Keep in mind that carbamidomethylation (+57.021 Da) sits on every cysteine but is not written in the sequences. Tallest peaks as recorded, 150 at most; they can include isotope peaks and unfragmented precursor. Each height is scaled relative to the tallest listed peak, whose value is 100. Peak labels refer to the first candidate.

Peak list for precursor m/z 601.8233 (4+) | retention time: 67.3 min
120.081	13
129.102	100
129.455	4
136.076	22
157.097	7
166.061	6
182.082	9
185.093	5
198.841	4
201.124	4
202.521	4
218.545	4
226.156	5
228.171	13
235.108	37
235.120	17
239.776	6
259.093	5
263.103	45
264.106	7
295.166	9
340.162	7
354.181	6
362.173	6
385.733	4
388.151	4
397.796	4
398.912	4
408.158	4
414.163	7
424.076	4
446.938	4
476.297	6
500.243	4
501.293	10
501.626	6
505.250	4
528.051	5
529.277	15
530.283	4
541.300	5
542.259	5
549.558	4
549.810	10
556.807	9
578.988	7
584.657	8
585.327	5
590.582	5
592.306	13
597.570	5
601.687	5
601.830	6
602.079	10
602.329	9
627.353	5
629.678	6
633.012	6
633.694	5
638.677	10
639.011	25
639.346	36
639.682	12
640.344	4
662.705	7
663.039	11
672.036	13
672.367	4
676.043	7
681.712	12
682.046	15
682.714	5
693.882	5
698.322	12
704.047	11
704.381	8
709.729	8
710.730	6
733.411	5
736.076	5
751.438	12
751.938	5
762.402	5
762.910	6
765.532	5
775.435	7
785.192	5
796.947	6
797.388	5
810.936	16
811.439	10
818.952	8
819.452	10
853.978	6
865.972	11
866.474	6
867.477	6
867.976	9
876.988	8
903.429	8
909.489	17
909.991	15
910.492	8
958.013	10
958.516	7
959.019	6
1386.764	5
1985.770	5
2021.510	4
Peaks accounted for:
y1 +Y 182.082
y2 +L 295.166
y4 +PH 529.277
y6²⁺ +LK 385.733
y12²⁺ 751.438
y12³⁺ 501.293
y15²⁺ +GGN[Deamidated] 865.972
y16²⁺ +S 909.489
y17²⁺ +P 958.013
y17³⁺ 639.011
y18³⁺ +K 681.712
b2 +DF 263.103
b3 +V 362.173
b9 903.429
b19³⁺ 704.047
a2 235.108
prec-NH3⁴⁺ 597.570
prec⁴⁺ 601.830
internal PSGGN[Deamidated] 414.163
internal LKPH 476.297
imm F 120.081
imm Y 136.076
b2 isotope 264.106
y12³⁺ isotope 501.626
y4 isotope 530.283
prec⁴⁺ isotope 602.079
prec⁴⁺ 2nd isotope 602.329
y17³⁺ isotope 639.346
y17³⁺ 2nd isotope 639.682
y18³⁺ isotope 682.046
b19³⁺ isotope 704.381
y12²⁺ isotope 751.938
y15²⁺ isotope 866.474
y16²⁺ isotope 909.991
y16²⁺ 2nd isotope 910.492
y17²⁺ isotope 958.516
y17²⁺ 2nd isotope 959.019
Hits:
* DFVKPSGGN[Deamidated]NRGLYKLKPHLY | fairly confident
Theoretical neutral mass: 2403.2699 Da
Precursor mass error: -2.4 ppm
Share of listed intensity explained: 45%
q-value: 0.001

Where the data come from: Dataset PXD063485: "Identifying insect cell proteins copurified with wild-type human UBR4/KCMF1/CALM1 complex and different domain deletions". The biological material was derived from Trichoplusia ni. Complexes overexpressed in High Five cells, purified by HisTrap and size-exclusion chromatography; in-solution urea denaturation, DTT/IAA, digestion with trypsin, LysC or AspN (semi-specific N-terminal search); Orbitrap Exploris 480. Experimental condition: strain: High Five cells; material: purified recombinant human UBR4/KCMF1/CALM1 complex with copurified insect proteins; extract: HisTrap affinity and size-exclusion purification. The digest was prepared with Asp-N. Peptides were fragmented with HCD and the spectra were recorded on Orbitrap Exploris 480.